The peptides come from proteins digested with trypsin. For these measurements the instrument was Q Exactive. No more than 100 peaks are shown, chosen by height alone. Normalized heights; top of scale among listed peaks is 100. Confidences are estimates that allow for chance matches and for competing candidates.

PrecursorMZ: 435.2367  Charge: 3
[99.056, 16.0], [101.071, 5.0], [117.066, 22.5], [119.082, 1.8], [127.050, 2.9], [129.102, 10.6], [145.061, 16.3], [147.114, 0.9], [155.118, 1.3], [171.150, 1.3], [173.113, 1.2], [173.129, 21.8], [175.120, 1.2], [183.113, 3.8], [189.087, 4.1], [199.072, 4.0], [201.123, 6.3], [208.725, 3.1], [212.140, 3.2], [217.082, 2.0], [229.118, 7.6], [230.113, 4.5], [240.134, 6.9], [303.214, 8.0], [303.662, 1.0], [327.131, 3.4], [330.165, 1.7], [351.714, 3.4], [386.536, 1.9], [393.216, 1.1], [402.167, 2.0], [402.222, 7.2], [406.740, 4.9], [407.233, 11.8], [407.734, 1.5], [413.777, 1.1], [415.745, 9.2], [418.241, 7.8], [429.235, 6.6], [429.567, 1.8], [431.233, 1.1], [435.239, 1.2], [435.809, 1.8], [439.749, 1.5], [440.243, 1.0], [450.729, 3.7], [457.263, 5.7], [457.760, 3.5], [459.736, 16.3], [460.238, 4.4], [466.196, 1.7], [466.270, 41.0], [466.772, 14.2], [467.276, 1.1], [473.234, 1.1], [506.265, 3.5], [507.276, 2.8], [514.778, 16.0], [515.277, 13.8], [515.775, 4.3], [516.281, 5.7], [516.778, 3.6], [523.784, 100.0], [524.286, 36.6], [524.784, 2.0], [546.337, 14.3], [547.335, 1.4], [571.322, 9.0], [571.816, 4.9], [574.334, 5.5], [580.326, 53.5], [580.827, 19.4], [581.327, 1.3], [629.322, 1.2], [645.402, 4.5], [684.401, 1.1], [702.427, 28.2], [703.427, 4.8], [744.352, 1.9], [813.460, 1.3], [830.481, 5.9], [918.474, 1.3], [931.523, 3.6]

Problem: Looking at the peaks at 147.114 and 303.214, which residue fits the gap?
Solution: The observed gap, 156.100, agrees with the residue mass of arginine (R), 156.101.

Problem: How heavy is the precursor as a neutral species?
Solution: That works out to 1302.688 Da: (m/z − 1.00728) × 3.

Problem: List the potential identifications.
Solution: GSLDTQGVKDRK
Probability correct: 99%

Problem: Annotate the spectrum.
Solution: 147.114 [y1] | 303.214 [y2] | 418.241 [y3] | 546.337 [y4] | 645.402 [y5] | 702.427 [y6] | 351.714 [y6++] | 830.481 [y7] | 415.745 [y7++] | 466.270 [y8++] | 523.784 [y9++] | 580.326 [y10++] | 145.061 [b2] | 129.102 [y1-H2O] | 813.460 [y7-NH3] | 406.740 [y7-H2O++] | 407.233 [y7-NH3++] | 457.263 [y8-H2O++] | 514.778 [y9-H2O++] | 571.322 [y10-H2O++] | 571.816 [y10-NH3++] | 127.050 [b2-H2O] | 240.134 [b3-H2O] | 117.066 [a2] | 429.235 [parent-H2O+++] | 435.239 [parent+++] | 173.129 [SL-CO internal] | 183.113 [SL-H2O internal] | 189.087 [DT-CO internal] | 199.072 [DT-H2O internal] | 201.123 [SL internal] | 217.082 [DT internal] | 229.118 [LD internal] | 230.113 [TQ internal] | 330.165 [LDT internal] | 101.071 [immonium Q] | 407.734 [y7-NH3++ 13C] | 429.567 [parent-H2O+++ 13C] | 466.772 [y8++ 13C] | 467.276 [y8++ 13C2] | 515.277 [y9-H2O++ 13C] | 515.775 [y9-H2O++ 13C2] | 524.286 [y9++ 13C] | 524.784 [y9++ 13C2] | 547.335 [y4 13C] | 580.827 [y10++ 13C] | 581.327 [y10++ 13C2] | 703.427 [y6 13C]

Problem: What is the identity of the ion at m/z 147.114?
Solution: It is y1 at m/z 147.114: the last residue (K), charge 1+.

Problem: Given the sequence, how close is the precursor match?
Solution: The mass error is -0.7 ppm, as the calculated m/z is 435.2370.